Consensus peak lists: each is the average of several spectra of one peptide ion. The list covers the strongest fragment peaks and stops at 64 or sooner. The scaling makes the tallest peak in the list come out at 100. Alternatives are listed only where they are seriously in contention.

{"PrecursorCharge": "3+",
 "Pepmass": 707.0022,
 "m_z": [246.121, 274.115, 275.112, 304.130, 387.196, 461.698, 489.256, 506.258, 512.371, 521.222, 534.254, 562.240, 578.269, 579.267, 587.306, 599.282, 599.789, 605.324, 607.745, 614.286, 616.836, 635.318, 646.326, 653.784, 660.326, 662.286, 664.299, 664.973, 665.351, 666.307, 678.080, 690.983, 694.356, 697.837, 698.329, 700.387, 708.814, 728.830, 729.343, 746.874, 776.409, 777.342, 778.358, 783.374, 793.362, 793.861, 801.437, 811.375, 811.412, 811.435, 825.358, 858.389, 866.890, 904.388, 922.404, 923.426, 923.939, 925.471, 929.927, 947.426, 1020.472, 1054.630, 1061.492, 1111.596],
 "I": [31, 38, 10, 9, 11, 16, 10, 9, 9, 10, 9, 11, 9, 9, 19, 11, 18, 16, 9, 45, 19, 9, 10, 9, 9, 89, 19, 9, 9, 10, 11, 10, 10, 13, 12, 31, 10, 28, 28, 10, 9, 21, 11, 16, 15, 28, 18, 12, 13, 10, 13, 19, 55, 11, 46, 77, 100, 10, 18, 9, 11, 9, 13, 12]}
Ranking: {"SWLFEHFLHPYPTDSDK": "confident, 99%"}
Elemental formula: C101H135N23O28; Monoisotopic mass: 2117.9847 Da; Share of listed intensity explained: 54%; Bonds covered: 8 of 16
Labelled peaks: 923.939 -> y15++ isotope, 662.286 -> y6+, 923.426 -> y15++, 866.890 -> y14++, 922.404 -> y8+, 274.115 -> b2+, 246.121 -> a2+, 793.861 -> y13++ isotope, 729.343 -> b11++, 728.830 -> y12++, 858.389 -> y14-NH3++, 461.698 -> y8++, 793.362 -> y13++, 825.358 -> y7+, 387.196 -> b3+, 599.282 -> b9++, 904.388 -> y8-H2O+, 521.222 -> y9-H2O++, 947.426 -> b7+, 534.254 -> b4+, 578.269 -> y10-NH3++

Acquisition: Organism: Zea mays. The technique used to fragment the peptides was CID.